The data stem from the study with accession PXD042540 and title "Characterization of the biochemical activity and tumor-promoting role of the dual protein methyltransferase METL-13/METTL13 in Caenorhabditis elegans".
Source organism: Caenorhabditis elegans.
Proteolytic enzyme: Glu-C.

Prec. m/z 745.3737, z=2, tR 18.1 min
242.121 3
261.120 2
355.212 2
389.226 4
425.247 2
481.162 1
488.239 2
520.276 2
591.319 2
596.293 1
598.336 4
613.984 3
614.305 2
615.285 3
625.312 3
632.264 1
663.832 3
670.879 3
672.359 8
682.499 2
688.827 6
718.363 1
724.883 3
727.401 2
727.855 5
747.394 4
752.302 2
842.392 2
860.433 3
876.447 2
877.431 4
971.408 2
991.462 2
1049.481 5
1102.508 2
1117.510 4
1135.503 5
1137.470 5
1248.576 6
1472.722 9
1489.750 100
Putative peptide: LQISGDMPGAMKLE [near certain, 99%]
Mods: none
Error: +0.8 ppm
Explained intensity: 16%
Cleavages seen: 8 of 13
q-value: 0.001
Protein: Hydroxysteroid dehydrogenase-like protein 2 (dhs-6, Q09979)
Location: 394-407
Organism: Caenorhabditis elegans
Measured neutral mass: 1488.733 Da
Peptide ends: one end was not made by the enzyme
Residues whose order the peaks leave open: S4-G5, M7-P8, M11-E14
Fragment assignments:
242.121 3 none
261.120 2 none
355.212 2 none
389.226 4 none
425.247 2 b4-NH3+
481.162 1 none
488.239 2 none
520.276 2 y4+
591.319 2 y5+
596.293 1 b6-H2O+
598.336 4 none
613.984 3 none
614.305 2 b6+
615.285 3 none
625.312 3 none
632.264 1 none
663.832 3 none
670.879 3 none
672.359 8 none
682.499 2 none
688.827 6 y13++
718.363 1 none
724.883 3 none
727.401 2 none
727.855 5 none
747.394 4 none
752.302 2 none
842.392 2 b8+
860.433 3 none
876.447 2 y8+
877.431 4 none
971.408 2 none
991.462 2 y9+
1049.481 5 none
1102.508 2 none
1117.510 4 y11-H2O+
1135.503 5 y11+
1137.470 5 none
1248.576 6 y12+
1472.722 9 none
1489.750 100 none